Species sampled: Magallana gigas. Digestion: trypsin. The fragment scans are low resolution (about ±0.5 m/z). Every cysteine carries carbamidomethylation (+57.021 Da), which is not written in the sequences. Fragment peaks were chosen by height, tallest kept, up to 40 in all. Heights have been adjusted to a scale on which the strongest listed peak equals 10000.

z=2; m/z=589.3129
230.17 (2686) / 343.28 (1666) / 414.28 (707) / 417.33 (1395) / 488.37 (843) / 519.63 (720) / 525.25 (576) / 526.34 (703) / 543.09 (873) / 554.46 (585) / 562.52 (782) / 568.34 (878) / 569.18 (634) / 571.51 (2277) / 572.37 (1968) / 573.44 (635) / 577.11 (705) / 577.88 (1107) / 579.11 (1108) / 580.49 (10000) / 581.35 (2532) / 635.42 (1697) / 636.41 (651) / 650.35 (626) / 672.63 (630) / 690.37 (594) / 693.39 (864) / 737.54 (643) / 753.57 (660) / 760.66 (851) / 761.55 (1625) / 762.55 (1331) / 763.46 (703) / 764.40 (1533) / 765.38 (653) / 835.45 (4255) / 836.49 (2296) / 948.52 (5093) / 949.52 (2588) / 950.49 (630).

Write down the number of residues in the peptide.
Peptide length = 11 residues.

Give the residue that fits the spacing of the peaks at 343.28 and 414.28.
The gap is 71.00, which matches alanine (A), residue mass 71.04.

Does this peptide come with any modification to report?
Nope.

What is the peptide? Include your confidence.
TQIAEFAAQAK
Posterior probability: 0.99
Next best: none found

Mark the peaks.
y4 417.33
y5 488.37
y6 635.42
y7 764.40
y8 835.45
y9 948.52
b2 230.17
b3 343.28
b4 414.28
b6 690.37
b7 761.55
b5-H2O 525.25
b5-NH3 526.34
prec-H2O++ 580.49
y6 13C 636.41
y7 13C 765.38
y8 13C 836.49
y9 13C 949.52

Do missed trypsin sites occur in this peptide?
Zero.

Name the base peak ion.
Ion: prec-H2O++. m/z: 580.49. Corresponds to the whole peptide after loss of water.

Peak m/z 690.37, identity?
m/z 690.37 = b6; the first 6 residues (TQIAEF), charge 1+.